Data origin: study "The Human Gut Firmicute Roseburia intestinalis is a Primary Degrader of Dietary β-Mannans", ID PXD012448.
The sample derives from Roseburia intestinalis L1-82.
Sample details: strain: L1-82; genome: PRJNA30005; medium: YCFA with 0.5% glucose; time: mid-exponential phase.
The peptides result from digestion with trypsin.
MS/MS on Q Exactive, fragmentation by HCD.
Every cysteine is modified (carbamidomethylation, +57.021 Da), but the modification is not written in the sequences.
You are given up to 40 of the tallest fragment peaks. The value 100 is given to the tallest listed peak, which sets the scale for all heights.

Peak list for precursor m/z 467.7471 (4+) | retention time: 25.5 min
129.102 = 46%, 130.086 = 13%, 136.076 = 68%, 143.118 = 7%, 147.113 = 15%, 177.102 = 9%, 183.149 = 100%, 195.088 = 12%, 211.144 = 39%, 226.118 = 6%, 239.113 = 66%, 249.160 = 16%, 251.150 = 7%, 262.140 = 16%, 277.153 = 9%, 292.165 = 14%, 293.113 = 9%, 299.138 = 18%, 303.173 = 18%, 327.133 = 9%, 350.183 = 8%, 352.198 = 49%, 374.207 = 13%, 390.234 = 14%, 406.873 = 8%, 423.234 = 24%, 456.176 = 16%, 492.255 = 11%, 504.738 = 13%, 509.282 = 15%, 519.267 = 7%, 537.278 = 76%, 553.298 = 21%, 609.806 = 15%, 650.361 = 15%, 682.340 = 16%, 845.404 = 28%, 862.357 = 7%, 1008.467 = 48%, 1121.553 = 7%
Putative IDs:
  THLANLPIYYEYKDK 99%
Calculated monoisotopic mass: 1866.9516 Da | Precursor mass error: +4.1 ppm | Protein match: ABC transporter, solute-binding protein (RIL182_01586, C7G847) | Taxon: Roseburia intestinalis | Measured neutral mass: 1866.959 Da
Labelled peaks: 147.113 = y1+; 262.140 = y2+; 390.234 = y3+; 553.298 = y4+; 277.153 = y4++; 682.340 = y5+; 845.404 = y6+; 1008.467 = y7+; 504.738 = y7++; 1121.553 = y8+; 609.806 = y9++; 406.873 = y9+++; 239.113 = b2+; 352.198 = b3+; 423.234 = b4+; 537.278 = b5+; 650.361 = b6+; 374.207 = b7++; 129.102 = y1-H2O+; 130.086 = y1-NH3+; 519.267 = b5-H2O+; 509.282 = a5+; 183.149 = int(LP-CO); 211.144 = int(LP); 251.150 = int(HL); 292.165 = int(YK); 293.113 = int(YE); 299.138 = int(YY-CO); 327.133 = int(YY); 456.176 = int(YYE); 136.076 = imm Y